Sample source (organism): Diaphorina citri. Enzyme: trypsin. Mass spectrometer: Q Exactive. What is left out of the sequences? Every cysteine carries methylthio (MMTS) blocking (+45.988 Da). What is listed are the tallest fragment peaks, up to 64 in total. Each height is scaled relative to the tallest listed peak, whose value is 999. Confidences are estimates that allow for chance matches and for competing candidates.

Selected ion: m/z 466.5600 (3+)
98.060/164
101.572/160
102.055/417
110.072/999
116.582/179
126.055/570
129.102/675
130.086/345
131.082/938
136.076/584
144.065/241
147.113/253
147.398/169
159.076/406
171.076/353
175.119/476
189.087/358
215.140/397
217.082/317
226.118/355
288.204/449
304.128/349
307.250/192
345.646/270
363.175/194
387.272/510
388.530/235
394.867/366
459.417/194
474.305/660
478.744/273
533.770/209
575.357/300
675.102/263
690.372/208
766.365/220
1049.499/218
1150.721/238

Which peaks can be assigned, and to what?
175.12 (y1 +R), 288.20 (y2 +I), 387.27 (y3 +V), 474.31 (y4 +S), 575.36 (y5 +T), 690.37 (y6 +D), 478.74 (y8^2+ +HE), 217.08 (b2 +ES), 533.77 (y9-18^2+), 345.65 (b6-18^2+), 102.06 (a1), 189.09 (a2), 363.18 (int. PQH), 110.07 (imm H)

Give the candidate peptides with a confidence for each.
- ESPQHEDTSVIR	99%

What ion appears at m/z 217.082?
What appears at m/z 217.082 is b2, namely the first 2 residues (ES), charge 1+.